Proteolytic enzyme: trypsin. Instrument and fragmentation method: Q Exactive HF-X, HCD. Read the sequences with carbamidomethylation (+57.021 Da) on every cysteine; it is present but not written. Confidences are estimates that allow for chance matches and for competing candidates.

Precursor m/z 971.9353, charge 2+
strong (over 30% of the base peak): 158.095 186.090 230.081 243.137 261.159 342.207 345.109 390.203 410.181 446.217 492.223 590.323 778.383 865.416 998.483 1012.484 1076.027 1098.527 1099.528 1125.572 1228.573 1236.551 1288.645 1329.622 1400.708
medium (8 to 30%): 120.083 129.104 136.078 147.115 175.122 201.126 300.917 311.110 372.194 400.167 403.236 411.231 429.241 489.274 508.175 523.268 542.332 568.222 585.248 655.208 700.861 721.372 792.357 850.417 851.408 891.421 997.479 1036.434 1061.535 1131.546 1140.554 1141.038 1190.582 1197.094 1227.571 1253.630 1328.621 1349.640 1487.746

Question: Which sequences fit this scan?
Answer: NDDYM[+15.9949]YLFSPYDVER
Certainty: fairly high
Lower-ranked matches: none in contention

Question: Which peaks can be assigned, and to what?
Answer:
y8 1012.484
y7 865.416
y6 778.383
y9 1125.572
y10 1288.645
y1-NH3 158.095
b3 345.109
b2 230.081
Imm-Y 136.078
y1 175.122
Imm-F 120.083
b5 655.208
y3 403.236
b4 508.175
Probable second peptide in the scan: LEVLSPIEGITQEEQEK (2+), giving y1 147.115, b2 243.137, b3 342.207, y7 891.421, y12 1400.708, y13 1487.746